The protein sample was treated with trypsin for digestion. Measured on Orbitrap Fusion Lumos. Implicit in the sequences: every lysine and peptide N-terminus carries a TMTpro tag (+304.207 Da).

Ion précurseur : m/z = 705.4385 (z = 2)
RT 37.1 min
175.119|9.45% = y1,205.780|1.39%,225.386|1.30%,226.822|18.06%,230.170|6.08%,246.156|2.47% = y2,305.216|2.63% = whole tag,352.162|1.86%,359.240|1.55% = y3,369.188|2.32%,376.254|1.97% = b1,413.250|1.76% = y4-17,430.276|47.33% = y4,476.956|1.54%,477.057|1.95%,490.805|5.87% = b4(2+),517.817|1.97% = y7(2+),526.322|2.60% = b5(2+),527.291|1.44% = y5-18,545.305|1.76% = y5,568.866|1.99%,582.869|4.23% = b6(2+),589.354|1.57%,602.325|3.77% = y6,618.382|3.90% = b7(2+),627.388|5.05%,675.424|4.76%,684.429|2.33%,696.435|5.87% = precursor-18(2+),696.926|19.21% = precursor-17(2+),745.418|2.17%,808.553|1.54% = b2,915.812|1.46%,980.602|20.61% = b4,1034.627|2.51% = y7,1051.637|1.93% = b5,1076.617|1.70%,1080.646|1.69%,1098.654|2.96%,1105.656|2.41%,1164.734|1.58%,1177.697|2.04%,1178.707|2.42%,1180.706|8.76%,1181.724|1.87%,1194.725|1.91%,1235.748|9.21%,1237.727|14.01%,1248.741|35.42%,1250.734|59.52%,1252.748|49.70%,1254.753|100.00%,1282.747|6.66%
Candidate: AKGDALAR
Estimated probability: 99%
Also possible: none found
Molecular formula: C49[13C]14H110N14[15N]4O17; Calculated mass: 1408.8647 Da; Explained intensity: 29%; Bond coverage: 7 of 7; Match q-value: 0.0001; Observed mass: 1408.862 Da